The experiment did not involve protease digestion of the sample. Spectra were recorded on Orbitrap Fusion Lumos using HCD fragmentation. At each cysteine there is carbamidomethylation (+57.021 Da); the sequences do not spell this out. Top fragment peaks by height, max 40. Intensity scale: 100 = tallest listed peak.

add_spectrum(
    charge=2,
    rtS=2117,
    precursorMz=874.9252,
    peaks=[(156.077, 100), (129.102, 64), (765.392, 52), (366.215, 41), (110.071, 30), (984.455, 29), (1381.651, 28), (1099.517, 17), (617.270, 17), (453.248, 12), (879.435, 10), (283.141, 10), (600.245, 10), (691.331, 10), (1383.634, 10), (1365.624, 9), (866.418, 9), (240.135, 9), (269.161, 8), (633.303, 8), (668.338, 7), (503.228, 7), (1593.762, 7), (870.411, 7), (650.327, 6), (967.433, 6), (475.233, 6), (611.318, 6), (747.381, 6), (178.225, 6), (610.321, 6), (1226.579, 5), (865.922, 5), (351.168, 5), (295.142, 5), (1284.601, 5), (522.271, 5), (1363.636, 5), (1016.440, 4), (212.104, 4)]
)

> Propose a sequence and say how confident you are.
{"[-17.0265]-QQKPGQGYNPGGTSPLH": "99%"}

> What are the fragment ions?
immonium H = 110.071 | y1 = 156.077 | a2 = 212.104 | y2 = 269.161 | PGQ internal = 283.141 | b3-NH3 = 351.168 | y3 = 366.215 | y4 = 453.248 | PGQGY internal = 503.228 | b5 = 522.271 | y6 = 611.318 | PGQGYN internal = 617.270 | b6-NH3 = 633.303 | b6 = 650.327 | y7 = 668.338 | y14++ = 691.331 | y8-H2O = 747.381 | y8 = 765.392 | precursor-H2O++ = 865.922 | precursor-NH3++ = 866.418 | b8 = 870.411 | y9 = 879.435 | b9-NH3 = 967.433 | b9 = 984.455 | y11 = 1099.517 | y13 = 1284.601 | y14-H2O = 1363.636 | b14-H2O = 1365.624 | y14 = 1381.651 | b14 = 1383.634 | b16 = 1593.762